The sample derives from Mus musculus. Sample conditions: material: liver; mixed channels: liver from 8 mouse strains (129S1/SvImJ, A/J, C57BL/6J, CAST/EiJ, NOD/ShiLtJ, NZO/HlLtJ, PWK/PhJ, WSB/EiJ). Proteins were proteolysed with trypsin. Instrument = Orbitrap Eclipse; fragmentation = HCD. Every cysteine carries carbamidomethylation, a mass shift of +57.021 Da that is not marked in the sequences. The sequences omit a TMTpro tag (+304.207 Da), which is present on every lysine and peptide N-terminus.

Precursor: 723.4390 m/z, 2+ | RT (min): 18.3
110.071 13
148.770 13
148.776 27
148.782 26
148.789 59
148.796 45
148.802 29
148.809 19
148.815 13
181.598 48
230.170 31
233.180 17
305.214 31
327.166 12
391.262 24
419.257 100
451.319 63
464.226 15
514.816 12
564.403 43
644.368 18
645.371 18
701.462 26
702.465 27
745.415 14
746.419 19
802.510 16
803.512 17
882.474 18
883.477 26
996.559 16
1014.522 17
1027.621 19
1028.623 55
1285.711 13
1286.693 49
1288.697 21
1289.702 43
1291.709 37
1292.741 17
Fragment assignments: 419.257 = b1; 451.319 = y1; 564.403 = y2; 305.214 = whole tag; 701.462 = y3; 391.262 = a1; 1027.621 = y6; 882.474 = b5; 644.368 = b3; 803.512 = y4+i; 802.510 = y4; 464.226 = PQTH internal; 745.415 = b4; 110.071 = Imm-H; 327.166 = PQT internal
Best hit: NPQTHLK (confidence 0.99)
Modified residues: only the fixed ones; Precursor mass error: -0.9 ppm; Matched intensity: 38%; Precursor neutral mass: 1444.863 Da; Order not fixed by the main ion series: P2-Q3